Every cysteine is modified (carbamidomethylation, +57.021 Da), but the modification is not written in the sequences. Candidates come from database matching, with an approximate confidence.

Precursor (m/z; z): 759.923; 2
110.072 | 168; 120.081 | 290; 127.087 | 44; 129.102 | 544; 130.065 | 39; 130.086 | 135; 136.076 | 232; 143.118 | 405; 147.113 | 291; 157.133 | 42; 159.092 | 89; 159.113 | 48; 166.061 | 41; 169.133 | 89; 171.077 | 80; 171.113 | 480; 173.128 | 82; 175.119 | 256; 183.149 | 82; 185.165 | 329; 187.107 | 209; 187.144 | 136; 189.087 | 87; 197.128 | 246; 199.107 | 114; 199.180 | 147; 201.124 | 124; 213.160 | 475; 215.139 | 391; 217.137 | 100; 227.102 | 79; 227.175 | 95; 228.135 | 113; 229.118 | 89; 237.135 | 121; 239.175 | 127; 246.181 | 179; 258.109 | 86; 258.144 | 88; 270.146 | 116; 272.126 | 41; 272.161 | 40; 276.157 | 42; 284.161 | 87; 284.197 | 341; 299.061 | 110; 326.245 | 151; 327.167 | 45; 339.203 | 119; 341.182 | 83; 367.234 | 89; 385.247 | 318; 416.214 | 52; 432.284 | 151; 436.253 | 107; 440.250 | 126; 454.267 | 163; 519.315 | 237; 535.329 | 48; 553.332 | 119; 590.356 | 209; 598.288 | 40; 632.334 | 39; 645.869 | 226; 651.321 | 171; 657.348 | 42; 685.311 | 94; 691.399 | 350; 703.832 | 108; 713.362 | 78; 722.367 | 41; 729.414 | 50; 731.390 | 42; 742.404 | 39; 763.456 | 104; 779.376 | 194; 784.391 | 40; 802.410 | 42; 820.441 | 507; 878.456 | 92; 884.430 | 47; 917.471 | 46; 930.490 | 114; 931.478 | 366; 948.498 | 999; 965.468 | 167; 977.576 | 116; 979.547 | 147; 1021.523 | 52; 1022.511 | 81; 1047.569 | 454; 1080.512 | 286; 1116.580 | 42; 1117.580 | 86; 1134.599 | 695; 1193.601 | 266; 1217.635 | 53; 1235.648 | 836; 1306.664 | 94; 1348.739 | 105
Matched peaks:
147.113: y1
246.181: y2
432.284: y4
820.441: y8
948.498: y9
1047.569: y10
1134.599: y11
1235.648: y12
1348.739: y13
171.113: b2
284.197: b3
385.247: b4
129.102: y1-H2O
130.086: y1-NH3
930.490: y9-H2O
931.478: y9-NH3
1116.580: y11-H2O
1117.580: y11-NH3
1217.635: y12-H2O
367.234: b4-H2O
454.267: b5-H2O
553.332: b6-H2O
143.118: a2
159.113: internal SV-CO
171.077: internal TS-H2O
187.107: internal SV
187.144: internal LT-CO
189.087: internal TS
197.128: internal LT-H2O
199.180: internal IL-CO
215.139: internal LT
227.175: internal IL
228.135: internal VQ
416.214: internal TSVQ
Suggested sequence: GILTSVQDTATSVVK
Probability correct: 0.99
Modifications: none
Monoisotopic mass: 1517.8301 Da
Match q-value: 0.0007
Measured neutral mass: 1517.831 Da

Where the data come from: Peptides were generated by digestion with trypsin. Instrument: Q Exactive HF.